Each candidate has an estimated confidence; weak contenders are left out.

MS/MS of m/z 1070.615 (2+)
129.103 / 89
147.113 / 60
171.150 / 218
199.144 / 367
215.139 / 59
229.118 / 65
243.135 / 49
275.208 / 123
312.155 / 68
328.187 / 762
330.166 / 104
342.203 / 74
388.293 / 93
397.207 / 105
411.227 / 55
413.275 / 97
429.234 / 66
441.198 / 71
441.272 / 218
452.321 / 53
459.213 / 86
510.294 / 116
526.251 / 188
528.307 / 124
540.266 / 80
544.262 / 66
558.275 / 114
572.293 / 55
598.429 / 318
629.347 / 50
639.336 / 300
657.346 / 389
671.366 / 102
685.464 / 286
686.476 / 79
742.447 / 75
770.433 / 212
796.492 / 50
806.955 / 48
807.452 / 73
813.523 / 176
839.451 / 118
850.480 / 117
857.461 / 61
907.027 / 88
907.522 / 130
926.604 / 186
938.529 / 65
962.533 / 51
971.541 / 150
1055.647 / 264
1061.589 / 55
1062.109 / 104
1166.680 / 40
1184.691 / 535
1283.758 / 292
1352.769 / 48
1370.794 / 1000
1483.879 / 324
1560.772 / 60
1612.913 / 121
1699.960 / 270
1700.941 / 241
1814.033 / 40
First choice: VVEISEISVEEIQSPILKK
Assignment confidence: confident
Could also be: none
Modifications: none; Elemental formula: C96H166N22O32; Matched intensity: 84%; Protein match: Large ribosomal subunit protein eL20 (rpl18a, Q6M157); Taxon: Methanococcus maripaludis; Measured neutral mass: 2139.215 Da; Residues whose order the peaks leave open: P15-I16
Peak identities:
147.113 y1
275.208 y2
388.293 y3
598.429 y5
685.464 y6
813.523 y7
926.604 y8
1055.647 y9
1184.691 y10
1283.758 y11
1370.794 y12
1483.879 y13
742.447 y13^2+
1612.913 y14
1699.960 y15
850.480 y15^2+
907.027 y16^2+
971.541 y17^2+
199.144 b2
328.187 b3
441.272 b4
528.307 b5
657.346 b6
770.433 b7
857.461 b8
129.103 y1-H2O
796.492 y7-NH3
1166.680 y10-H2O
1352.769 y12-H2O
962.533 y17-H2O^2+
510.294 b5-H2O
639.336 b6-H2O
839.451 b8-H2O
938.529 b9-H2O
171.150 a2
413.275 a4
629.347 a6
215.139 internal EI-CO
229.118 internal VE
243.135 internal EI
312.155 internal EIS-H2O
330.166 internal EIS
342.203 internal VEI
429.234 internal VEIS
452.321 internal PILK
907.522 y16^2+ M+1

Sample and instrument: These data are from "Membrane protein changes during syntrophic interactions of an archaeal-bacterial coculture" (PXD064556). Species listed for the study: Nitratidesulfovibrio vulgaris str. Hildenborough and Methanococcus maripaludis S2. Protease for the digest: trypsin. Data were collected with HCD fragmentation on Orbitrap Exploris 480.